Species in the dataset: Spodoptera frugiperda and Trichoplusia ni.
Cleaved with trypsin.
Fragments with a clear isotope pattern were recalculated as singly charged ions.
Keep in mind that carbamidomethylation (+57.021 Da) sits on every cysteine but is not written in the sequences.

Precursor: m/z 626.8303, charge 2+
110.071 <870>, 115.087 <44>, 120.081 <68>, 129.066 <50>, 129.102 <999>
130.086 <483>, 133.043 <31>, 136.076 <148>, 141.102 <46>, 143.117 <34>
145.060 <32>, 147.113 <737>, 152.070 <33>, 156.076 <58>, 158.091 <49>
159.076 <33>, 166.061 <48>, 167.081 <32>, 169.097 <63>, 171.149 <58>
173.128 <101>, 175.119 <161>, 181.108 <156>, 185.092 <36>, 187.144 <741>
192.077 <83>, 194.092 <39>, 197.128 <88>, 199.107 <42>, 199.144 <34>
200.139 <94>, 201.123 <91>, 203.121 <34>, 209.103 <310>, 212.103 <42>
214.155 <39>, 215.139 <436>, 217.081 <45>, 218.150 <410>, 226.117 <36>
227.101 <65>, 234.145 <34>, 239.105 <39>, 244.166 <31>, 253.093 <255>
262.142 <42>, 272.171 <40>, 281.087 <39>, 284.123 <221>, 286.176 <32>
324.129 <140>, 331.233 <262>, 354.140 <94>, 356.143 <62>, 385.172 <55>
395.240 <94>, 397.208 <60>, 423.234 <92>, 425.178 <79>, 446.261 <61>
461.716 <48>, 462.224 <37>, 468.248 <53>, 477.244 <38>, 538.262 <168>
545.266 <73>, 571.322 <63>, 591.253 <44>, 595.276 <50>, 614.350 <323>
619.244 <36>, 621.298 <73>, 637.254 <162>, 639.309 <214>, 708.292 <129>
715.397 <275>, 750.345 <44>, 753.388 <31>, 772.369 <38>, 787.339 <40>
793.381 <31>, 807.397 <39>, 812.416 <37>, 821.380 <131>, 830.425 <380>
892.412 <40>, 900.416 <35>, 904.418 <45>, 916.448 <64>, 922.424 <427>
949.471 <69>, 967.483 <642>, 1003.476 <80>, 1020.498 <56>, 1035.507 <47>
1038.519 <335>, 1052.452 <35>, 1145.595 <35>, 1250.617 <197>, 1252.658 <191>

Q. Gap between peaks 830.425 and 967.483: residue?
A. They sit 137.058 apart, and that matches histidine (H) (residue mass 137.059).

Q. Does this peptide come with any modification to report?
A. No, none.

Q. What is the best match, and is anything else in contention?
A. TLAHDTPADLAK
Match confidence: very high
Lower-ranked matches: none

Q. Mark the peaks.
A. 147.113: y1 | 218.150: y2 | 331.233: y3 | 446.261: y4 | 614.350: y6 | 715.397: y7 | 830.425: y8 | 967.483: y9 | 1038.519: y10 | 215.139: b2 | 286.176: b3 | 423.234: b4 | 538.262: b5 | 639.309: b6 | 807.397: b8 | 922.424: b9 | 461.716: b9^2+ | 1035.507: b10 | 129.102: y1-18 | 130.086: y1-17 | 200.139: y2-18 | 201.123: y2-17 | 812.416: y8-18 | 949.471: y9-18 | 197.128: b2-18 | 621.298: b6-18 | 904.418: b9-18 | 187.144: a2 | 395.240: a4 | 1252.658: precursor | 141.102: int PA-28 | 169.097: int PA | 181.108: int AH-28 | 199.107: int TP | 209.103: int AH | 217.081: int DT | 253.093: int HD | 284.123: int PAD | 324.129: int AHD | 354.140: int HDT | 385.172: int DTPA | 397.208: int PADL | 425.178: int AHDT | 468.248: int PADLA | 110.071: immonium H

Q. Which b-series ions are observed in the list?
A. b2, b3, b4, b5, b6, b8, b9 and b10.